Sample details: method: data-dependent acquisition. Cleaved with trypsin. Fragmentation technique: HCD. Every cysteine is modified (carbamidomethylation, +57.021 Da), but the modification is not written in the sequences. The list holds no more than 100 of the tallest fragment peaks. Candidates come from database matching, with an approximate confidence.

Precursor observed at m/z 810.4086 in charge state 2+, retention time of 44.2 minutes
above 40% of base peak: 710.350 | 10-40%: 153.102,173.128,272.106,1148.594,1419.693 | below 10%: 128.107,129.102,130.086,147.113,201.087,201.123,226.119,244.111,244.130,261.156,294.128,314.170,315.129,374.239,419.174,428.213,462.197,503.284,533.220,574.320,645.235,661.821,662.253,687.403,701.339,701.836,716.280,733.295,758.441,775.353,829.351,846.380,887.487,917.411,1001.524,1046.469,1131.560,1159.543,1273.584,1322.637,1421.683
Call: unidentified